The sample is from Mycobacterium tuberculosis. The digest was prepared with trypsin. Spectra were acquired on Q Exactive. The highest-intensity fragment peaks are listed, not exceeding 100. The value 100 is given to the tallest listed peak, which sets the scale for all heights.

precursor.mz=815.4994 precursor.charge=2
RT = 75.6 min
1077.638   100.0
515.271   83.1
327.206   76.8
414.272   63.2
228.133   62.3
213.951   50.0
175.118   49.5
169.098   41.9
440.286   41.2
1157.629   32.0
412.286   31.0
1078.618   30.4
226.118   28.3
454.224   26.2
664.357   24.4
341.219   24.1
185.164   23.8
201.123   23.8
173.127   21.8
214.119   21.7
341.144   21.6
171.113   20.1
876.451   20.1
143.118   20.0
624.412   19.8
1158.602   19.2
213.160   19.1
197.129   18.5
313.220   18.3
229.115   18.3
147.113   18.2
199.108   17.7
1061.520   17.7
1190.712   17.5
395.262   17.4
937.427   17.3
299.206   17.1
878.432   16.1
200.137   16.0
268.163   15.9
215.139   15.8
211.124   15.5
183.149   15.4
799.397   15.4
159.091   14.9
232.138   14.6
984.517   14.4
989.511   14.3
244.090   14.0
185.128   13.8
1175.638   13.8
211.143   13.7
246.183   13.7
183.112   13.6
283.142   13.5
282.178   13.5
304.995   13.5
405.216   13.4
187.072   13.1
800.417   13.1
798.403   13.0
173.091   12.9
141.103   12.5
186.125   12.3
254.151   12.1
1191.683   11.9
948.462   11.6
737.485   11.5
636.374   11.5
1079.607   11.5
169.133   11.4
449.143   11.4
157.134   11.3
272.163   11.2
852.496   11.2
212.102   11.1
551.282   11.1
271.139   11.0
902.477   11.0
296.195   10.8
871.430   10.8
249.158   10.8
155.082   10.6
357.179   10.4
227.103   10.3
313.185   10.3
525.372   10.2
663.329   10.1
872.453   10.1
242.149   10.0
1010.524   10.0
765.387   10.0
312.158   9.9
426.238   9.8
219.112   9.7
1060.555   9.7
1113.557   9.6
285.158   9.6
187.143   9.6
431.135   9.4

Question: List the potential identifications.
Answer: GGIVILPQDLPIPAVK [99%]

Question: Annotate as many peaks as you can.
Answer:
m/z 1077.64: y10+
m/z 327.21: b4+
m/z 414.27: y4+
m/z 228.13: b3+
m/z 440.29: b5+
m/z 341.14: PQD internal
m/z 624.41: y6+
m/z 147.11: y1+
m/z 1190.71: y11+
m/z 299.21: y3-H2O+
m/z 200.14: a3+
m/z 246.18: y2+
m/z 737.49: y7+
m/z 551.28: PQDLP internal
m/z 357.18: QDL internal

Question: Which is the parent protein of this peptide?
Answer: GMP reductase (guaB1, P9WKI3), residues 69 to 84.

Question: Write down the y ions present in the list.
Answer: y1, y2, y4, y6, y7, y10 and y11.

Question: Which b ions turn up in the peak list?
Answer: b3, b4 and b5.